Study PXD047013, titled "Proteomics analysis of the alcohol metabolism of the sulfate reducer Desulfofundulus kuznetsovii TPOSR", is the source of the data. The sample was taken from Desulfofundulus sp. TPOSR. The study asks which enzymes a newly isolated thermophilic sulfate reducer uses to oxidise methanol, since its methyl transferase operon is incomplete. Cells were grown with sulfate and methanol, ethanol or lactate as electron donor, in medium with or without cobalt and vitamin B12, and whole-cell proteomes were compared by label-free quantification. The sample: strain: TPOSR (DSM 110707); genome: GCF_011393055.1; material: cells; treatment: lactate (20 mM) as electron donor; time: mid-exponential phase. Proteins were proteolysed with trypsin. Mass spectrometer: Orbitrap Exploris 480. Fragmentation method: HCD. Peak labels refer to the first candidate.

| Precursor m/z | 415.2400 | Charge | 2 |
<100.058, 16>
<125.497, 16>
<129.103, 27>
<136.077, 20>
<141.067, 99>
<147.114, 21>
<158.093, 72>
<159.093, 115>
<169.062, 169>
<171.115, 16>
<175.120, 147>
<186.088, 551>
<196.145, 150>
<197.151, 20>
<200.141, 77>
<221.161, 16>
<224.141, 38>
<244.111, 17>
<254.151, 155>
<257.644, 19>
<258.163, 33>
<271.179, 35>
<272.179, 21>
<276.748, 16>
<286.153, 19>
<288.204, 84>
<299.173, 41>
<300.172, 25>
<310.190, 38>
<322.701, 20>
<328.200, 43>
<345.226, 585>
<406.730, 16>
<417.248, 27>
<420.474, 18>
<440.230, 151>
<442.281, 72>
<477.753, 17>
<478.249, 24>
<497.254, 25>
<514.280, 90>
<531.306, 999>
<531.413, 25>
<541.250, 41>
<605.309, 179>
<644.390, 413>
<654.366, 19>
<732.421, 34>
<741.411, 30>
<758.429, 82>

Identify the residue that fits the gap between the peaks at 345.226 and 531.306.
A residue mass of 186.079, that of tryptophan (W), matches the observed gap of 186.080.

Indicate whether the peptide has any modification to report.
No, none.

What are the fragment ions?
175.120  y1
288.204  y2
345.226  y3
531.306  y4
644.390  y5
322.701  y5 2+
758.429  y6
186.088  b2
299.173  b3
328.200  y3-NH3
514.280  y4-NH3
257.644  y4-NH3 2+
741.411  y6-NH3
169.062  b2-NH3
158.093  a2
271.179  a3
406.730  precursor-NH3 2+
171.115  internal GL
244.111  internal WG
272.179  internal IW-CO
300.172  internal IW
159.093  immonium W

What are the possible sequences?
  ANIWGLR (confidence 0.99)